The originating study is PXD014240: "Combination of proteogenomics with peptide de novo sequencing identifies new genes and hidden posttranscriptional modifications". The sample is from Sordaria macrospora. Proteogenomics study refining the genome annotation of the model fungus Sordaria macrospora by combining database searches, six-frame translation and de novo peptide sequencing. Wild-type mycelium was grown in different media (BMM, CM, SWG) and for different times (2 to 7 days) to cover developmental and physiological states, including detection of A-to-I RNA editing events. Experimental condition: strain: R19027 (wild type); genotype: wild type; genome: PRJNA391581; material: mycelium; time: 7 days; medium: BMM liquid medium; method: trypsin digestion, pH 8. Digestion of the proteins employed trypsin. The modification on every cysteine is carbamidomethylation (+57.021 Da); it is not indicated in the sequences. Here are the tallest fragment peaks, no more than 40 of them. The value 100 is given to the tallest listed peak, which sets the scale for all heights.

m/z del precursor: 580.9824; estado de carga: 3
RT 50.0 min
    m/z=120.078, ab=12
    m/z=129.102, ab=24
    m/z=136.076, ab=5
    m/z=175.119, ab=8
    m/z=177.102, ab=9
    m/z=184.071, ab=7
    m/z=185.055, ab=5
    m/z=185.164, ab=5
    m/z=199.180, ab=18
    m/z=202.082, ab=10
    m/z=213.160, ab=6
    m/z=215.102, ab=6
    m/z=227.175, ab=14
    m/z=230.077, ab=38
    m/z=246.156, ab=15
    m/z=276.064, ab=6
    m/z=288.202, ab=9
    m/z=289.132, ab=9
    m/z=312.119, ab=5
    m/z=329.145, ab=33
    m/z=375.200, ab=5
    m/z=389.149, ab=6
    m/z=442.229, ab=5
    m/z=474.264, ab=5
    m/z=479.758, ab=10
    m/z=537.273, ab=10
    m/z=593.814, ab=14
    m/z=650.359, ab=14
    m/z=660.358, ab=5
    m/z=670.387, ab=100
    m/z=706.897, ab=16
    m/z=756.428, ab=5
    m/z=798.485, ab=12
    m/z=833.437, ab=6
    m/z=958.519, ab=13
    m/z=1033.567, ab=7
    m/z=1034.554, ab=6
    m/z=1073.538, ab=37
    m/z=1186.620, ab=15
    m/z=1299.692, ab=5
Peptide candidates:
1. NDVLLIDCKPVVEAR (prob. 99%)
PTMs: only the fixed ones
Chemical formula: C75H129N21O24S
Calculated monoisotopic mass: 1739.9240 Da
Mass error: +0.8 ppm
Explained intensity: 82%
Organism: Sordaria macrospora
Measured neutral mass: 1739.925 Da
Interpreted peaks:
- y6+, 670.387
- b2+, 230.077
- y9+, 1073.538
- b3+, 329.145
- internal-LL-CO, 199.180
- y12++, 706.897
- y2+, 246.156
- y10+, 1186.620
- y10++, 593.814
- internal-LL, 227.175
- y11++, 650.359
- y8+, 958.519
- y7+, 798.485
- a2+, 202.082
- y9++, 537.273
- y8++, 479.758
- internal-CK, 289.132
- y1+, 175.119
- internal-DC, 276.064
- internal-VL, 213.160
- internal-IDC, 389.149
- internal-DV, 215.102
- y4+, 474.264
- b3-NH3+, 312.119
- internal-VL-CO, 185.164
- b4+, 442.229
- y11+, 1299.692
- y3+, 375.200
- y13++, 756.428